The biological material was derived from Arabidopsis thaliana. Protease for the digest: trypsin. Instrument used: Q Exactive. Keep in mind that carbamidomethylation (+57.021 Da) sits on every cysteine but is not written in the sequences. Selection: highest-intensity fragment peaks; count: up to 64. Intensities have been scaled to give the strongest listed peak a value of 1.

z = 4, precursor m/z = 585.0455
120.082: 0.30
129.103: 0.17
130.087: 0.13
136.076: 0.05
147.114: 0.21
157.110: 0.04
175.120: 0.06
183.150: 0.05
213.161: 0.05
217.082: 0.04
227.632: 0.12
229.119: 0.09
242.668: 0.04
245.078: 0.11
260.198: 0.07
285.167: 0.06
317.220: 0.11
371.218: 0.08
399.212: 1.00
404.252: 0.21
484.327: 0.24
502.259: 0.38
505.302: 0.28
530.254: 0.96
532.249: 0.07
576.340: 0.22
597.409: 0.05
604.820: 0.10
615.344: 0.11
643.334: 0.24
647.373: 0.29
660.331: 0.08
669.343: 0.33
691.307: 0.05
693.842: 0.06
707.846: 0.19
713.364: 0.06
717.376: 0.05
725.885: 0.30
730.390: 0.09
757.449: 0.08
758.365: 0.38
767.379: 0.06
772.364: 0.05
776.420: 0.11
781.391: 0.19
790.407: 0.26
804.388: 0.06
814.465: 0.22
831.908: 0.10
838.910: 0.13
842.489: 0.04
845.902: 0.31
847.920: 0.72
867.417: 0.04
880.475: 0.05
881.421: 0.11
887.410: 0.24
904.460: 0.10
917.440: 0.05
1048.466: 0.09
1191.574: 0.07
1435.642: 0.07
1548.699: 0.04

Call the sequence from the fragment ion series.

The uncharged mass of the precursor at m/z 585.0455 (4+) is 2336.153 Da.

y ions in order from the C-terminus, measured from water plus a proton (19.018):
y1 147.114: +128.096 = K
y2 260.198: +113.084 = L/I
y3 317.220: +57.022 = G
y4 404.252: +87.032 = S
y5 505.302: +101.050 = T
y6 576.340: +71.038 = A
y7 647.373: +71.033 = A
y8 776.420: +129.047 = E
What is left from the last y ion to MH+: 1560.74 = a gap of unknown composition

b series | from N-terminus | start H+ (1.007):
b2 285.167: +284.160 = perhaps Q + R (order unknown)
b3 399.212: +114.045 = N
b4 530.254: +131.042 = M
b5 643.334: +113.080 = L/I
b6 758.365: +115.031 = D
b7 887.410: +129.045 = E

From b 887.410, y 776.420 and the neutral mass: 674.34 = a gap of unknown composition

Putting the steps together: [284.160]NMLDE[674.34]EAATSGLK. This is not a full sequence. Read L as L or I.

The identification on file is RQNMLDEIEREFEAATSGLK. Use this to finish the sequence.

- RQ: calculated 284.160, observed 284.160
- IEREF: calculated 674.339, observed 674.34
The whole peptide comes to 2336.143 Da, against 2336.153 measured.

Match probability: 99%
Peaks accounted for: {"399.212": "b(3)", "530.254": "b(4)", "847.920": "y(15)++", "502.259": "a(4)", "758.365": "b(6)", "669.343": "y(12)++", "845.902": "b(13)++", "725.885": "y(13)++", "120.082": "imm F", "647.373": "y(7)", "505.302": "y(5)", "790.407": "y(14)++", "643.334": "b(5)", "887.410": "b(7)", "576.340": "y(6)", "147.114": "y(1)", "404.252": "y(4)", "707.846": "b(11)++", "129.103": "y(1)-H2O", "838.910": "y(15)-H2O++", "130.087": "y(1)-NH3", "776.420": "y(8)", "317.220": "y(3)", "881.421": "b(14)++", "615.344": "a(5)", "245.078": "internal-DE", "604.820": "y(11)++", "904.460": "y(16)++", "229.119": "internal-LD", "660.331": "y(12)-H2O++", "371.218": "a(3)", "260.198": "y(2)", "285.167": "b(2)", "717.376": "y(13)-NH3++", "217.082": "internal-DE-CO"}